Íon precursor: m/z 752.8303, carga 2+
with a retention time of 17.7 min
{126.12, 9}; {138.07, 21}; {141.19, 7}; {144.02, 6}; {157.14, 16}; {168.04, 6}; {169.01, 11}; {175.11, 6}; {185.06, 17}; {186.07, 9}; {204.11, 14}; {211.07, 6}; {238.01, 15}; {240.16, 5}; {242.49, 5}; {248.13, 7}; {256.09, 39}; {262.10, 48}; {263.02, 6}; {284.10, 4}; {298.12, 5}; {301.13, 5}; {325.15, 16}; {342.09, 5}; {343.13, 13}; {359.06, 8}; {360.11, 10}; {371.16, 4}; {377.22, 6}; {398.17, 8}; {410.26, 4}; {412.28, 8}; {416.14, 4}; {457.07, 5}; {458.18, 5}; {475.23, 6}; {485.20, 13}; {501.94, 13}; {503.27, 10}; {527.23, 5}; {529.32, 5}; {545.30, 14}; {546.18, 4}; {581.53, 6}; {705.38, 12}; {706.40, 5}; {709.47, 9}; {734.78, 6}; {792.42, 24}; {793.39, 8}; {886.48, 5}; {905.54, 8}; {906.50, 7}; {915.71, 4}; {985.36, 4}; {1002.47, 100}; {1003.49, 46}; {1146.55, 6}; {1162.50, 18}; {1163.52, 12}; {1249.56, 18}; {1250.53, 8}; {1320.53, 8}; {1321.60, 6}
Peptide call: SPASC(cam)PLSC(cam)PAN(deam)SR
Est. probability: 0.98
Mods: carbamidomethylation on C5, carbamidomethylation on C9 and deamidation on N12 | Matched intensity: 72% | Source protein: Fc gamma binding protein (FCGBP, A0A8D1ZJ65) | Residues: 294-307 | Precursor neutral mass: 1503.646 Da
Interpreted peaks: y1 (175.11), y2 (262.10), y3 (377.22), y5 (545.30), y6 (705.38), y7 (792.42), y8 (905.54), y9 (1002.47), y9^2 (501.94), y10 (1162.50), y11 (1249.56), y12 (1320.53), y13^2 (709.47), b2 (185.06), b3 (256.09), b4 (343.13), b5 (503.27), y3-NH3 (360.11), y5-H2O (527.23), y9-NH3 (985.36), b2-NH3 (168.04), b3-H2O (238.01), b4-H2O (325.15), b5-H2O (485.20), a5 (475.23), a2 or y1-H2O (157.14), y5 iso1 (546.18), y6 iso1 (706.40), y7 iso1 (793.39), y9 iso1 (1003.49), y10 iso1 (1163.52), y11 iso1 (1250.53), y12 iso1 (1321.60)

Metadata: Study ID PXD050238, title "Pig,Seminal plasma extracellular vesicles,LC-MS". Sample: Sus scrofa domesticus. Extracellular vesicles isolated from seminal plasma by differential ultracentrifugation and 0.22 µm filtration; lysed in 8 M urea, reduced, alkylated, trypsin-digested by FASP; C18 nano-LC with 12-step separation on Orbitrap Fusion, data-dependent MS/MS. The peptides result from digestion with trypsin. Setup: Orbitrap Fusion, HCD. Low-resolution MS/MS; allow 0.5 m/z on fragment masses.